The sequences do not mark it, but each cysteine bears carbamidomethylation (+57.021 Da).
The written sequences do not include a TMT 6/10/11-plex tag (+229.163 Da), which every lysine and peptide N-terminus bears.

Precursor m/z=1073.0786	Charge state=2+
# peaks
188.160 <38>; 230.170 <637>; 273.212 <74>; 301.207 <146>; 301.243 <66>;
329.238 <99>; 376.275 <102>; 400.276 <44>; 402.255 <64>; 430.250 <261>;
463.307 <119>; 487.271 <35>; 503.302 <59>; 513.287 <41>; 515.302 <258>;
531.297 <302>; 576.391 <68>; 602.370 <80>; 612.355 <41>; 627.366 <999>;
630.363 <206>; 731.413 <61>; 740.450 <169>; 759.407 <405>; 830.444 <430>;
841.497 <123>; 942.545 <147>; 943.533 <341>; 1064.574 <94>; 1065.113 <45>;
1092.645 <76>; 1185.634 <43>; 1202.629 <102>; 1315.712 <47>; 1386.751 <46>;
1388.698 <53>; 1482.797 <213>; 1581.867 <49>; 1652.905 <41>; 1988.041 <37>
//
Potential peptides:
#1 AETVEALMETTLPN[Ammonia-loss]GK (prob. 70%)
#2 anything else (prob. 30%)
Neutral mass: 2144.143 Da
Matched peaks:
- 230.17: whole tag
- 273.21: a1
- 301.21: b1
- 376.28: y1
- 402.26: a2
- 430.25: b2
- 503.30: a3
- 513.29: b3-H2O
- 531.30: b3
- 602.37: a4
- 612.36: b4-H2O
- 627.37: y4
- 630.36: b4
- 731.41: a5
- 740.45: y5
- 759.41: b5
- 830.44: b6
- 841.50: y6
- 942.55: y7
- 943.53: b7
- 1064.57: prec-NH3 2+
- 1202.63: y9
- 1315.71: y10
- 1386.75: y11

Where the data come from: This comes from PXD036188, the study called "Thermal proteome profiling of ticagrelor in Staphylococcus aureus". Origin (species): Staphylococcus aureus. Sample details: tmt mix: ticagrelor doses and temperatures (2D thermal proteome profiling). The protein sample was treated with trypsin for digestion. Instrument: Q Exactive.